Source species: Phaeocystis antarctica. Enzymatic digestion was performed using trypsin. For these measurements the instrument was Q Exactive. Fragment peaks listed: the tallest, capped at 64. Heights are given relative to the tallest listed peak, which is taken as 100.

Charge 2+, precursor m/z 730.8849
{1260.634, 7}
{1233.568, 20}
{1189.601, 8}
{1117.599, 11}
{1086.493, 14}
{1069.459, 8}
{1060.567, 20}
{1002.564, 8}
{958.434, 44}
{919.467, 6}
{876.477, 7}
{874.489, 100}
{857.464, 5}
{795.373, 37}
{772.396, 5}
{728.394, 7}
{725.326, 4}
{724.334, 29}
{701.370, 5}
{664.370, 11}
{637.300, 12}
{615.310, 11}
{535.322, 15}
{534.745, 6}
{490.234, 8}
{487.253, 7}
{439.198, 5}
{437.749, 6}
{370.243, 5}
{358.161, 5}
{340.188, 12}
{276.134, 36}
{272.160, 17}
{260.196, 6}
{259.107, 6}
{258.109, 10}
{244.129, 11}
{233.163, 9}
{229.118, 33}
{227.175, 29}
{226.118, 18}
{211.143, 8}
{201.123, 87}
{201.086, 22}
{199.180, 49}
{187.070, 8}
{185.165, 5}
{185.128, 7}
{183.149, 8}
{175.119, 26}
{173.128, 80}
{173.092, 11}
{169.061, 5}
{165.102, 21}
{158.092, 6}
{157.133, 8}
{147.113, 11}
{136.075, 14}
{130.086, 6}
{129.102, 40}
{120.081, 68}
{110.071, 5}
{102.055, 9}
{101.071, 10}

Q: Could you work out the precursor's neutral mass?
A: The expression (m/z − 1.00728) × 2 evaluates to 1459.755 Da.

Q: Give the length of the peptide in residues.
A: Number of residues: 13.

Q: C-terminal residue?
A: K (lysine).

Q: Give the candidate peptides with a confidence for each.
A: SLAEGEPLEFQIK [0.99]

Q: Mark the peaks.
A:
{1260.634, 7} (y11)
{1233.568, 20} (unknown)
{1189.601, 8} (y10)
{1117.599, 11} (unknown)
{1086.493, 14} (unknown)
{1069.459, 8} (unknown)
{1060.567, 20} (y9)
{1002.564, 8} (unknown)
{958.434, 44} (unknown)
{919.467, 6} (unknown)
{876.477, 7} (unknown)
{874.489, 100} (y7)
{857.464, 5} (y7-NH3)
{795.373, 37} (unknown)
{772.396, 5} (unknown)
{728.394, 7} (int PLEFQI)
{725.326, 4} (unknown)
{724.334, 29} (unknown)
{701.370, 5} (unknown)
{664.370, 11} (y5)
{637.300, 12} (unknown)
{615.310, 11} (int PLEFQ)
{535.322, 15} (y4)
{534.745, 6} (unknown)
{490.234, 8} (unknown)
{487.253, 7} (int PLEF)
{439.198, 5} (unknown)
{437.749, 6} (y7(2+))
{370.243, 5} (y3-H2O)
{358.161, 5} (unknown)
{340.188, 12} (int EPL)
{276.134, 36} (unknown)
{272.160, 17} (b3)
{260.196, 6} (y2)
{259.107, 6} (unknown)
{258.109, 10} (int AEG)
{244.129, 11} (unknown)
{233.163, 9} (unknown)
{229.118, 33} (unknown)
{227.175, 29} (unknown)
{226.118, 18} (unknown)
{211.143, 8} (unknown)
{201.123, 87} (b2)
{201.086, 22} (unknown)
{199.180, 49} (unknown)
{187.070, 8} (unknown)
{185.165, 5} (unknown)
{185.128, 7} (unknown)
{183.149, 8} (unknown)
{175.119, 26} (unknown)
{173.128, 80} (a2)
{173.092, 11} (unknown)
{169.061, 5} (unknown)
{165.102, 21} (unknown)
{158.092, 6} (unknown)
{157.133, 8} (unknown)
{147.113, 11} (y1)
{136.075, 14} (unknown)
{130.086, 6} (y1-NH3)
{129.102, 40} (y1-H2O)
{120.081, 68} (imm(F))
{110.071, 5} (unknown)
{102.055, 9} (imm(E))
{101.071, 10} (imm(Q))